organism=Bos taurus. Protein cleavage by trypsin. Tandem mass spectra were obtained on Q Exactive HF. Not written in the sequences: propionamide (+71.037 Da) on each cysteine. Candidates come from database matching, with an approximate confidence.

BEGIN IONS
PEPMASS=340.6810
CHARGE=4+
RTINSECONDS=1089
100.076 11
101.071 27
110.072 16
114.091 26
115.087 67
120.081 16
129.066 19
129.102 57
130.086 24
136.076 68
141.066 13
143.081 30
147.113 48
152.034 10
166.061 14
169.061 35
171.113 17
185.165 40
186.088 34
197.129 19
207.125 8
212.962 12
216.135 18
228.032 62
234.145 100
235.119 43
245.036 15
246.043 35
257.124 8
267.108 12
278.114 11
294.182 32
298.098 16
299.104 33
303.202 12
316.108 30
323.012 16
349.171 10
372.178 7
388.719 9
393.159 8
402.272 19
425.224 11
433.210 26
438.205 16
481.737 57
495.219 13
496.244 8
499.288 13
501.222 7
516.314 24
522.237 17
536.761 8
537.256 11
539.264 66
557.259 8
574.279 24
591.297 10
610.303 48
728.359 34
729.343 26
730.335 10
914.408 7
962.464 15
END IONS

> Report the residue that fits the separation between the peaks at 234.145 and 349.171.
The observed gap, 115.026, agrees with the residue mass of aspartate (D), 115.027.

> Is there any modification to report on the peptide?
No.

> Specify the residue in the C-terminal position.
K, lysine.

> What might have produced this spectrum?
1) VLGQPHHELDSK	confident, 99%

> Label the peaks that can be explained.
101.071: imm(Q); 110.072: imm(H); 129.102: y1-H2O; 130.086: y1-NH3; 147.113: y1; 185.165: a2; 216.135: y2-H2O; 234.145: y2; 349.171: y3; 372.178: int. PHH; 433.210: y7^2; 481.737: y8^2; 495.219: int. HELD; 501.222: int. PHHE; 536.761: y9-H2O^2; 537.256: y9-NH3^2; 574.279: y10^2; 591.297: y5; 728.359: y6; 962.464: y8

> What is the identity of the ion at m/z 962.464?
m/z 962.464: y8, the last 8 residues (PHHELDSK), charge 1+.

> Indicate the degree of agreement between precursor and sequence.
The calculated value is m/z 340.6808, and the resulting error is +0.5 ppm.